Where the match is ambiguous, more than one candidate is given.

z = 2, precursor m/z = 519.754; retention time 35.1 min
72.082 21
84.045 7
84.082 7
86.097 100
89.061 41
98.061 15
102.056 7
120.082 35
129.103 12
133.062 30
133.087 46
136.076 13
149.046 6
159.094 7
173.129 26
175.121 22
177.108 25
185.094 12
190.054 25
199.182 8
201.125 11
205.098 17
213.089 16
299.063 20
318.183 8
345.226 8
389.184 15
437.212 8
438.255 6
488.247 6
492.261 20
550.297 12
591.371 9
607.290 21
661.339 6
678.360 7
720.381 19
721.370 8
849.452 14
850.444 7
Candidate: (+42.01)-M(+15.99)EEFVGLR
ID confidence: confident
Runners-up: nothing close
Modified residues: acetylation on the N-terminus and oxidation on M1; Matched intensity: 35%; Bond coverage: 4 of 7; From protein: Chloride channel protein ClC-Kb (CLCNKB, P51801); Residues: 1-8; Species: Homo sapiens; Order not fixed by the main ion series: F4-V5, G6-L7
Fragment ions:
72.082 21 imm V
84.045 7 imm E-H2O
84.082 7 unassigned
86.097 100 imm L/I
89.061 41 unassigned
98.061 15 unassigned
102.056 7 imm E
120.082 35 imm F
129.103 12 unassigned
133.062 30 unassigned
133.087 46 unassigned
136.076 13 unassigned
149.046 6 unassigned
159.094 7 unassigned
173.129 26 unassigned
175.121 22 y1
177.108 25 unassigned
185.094 12 unassigned
190.054 25 b1
199.182 8 unassigned
201.125 11 unassigned
205.098 17 unassigned
213.089 16 unassigned
299.063 20 unassigned
318.183 8 unassigned
345.226 8 y3
389.184 15 unassigned
437.212 8 unassigned
438.255 6 unassigned
488.247 6 unassigned
492.261 20 unassigned
550.297 12 unassigned
591.371 9 y5
607.290 21 unassigned
661.339 6 unassigned
678.360 7 unassigned
720.381 19 unassigned
721.370 8 unassigned
849.452 14 y7
850.444 7 unassigned

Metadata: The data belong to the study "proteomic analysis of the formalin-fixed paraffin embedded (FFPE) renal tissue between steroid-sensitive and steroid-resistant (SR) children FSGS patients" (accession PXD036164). Origin (species): Homo sapiens. Recorded for this sample: material: kidney biopsy, formalin-fixed paraffin-embedded; clinical group: focal segmental glomerulosclerosis (children). Enzyme used for proteolysis: trypsin. Acquired on Q Exactive HF with HCD.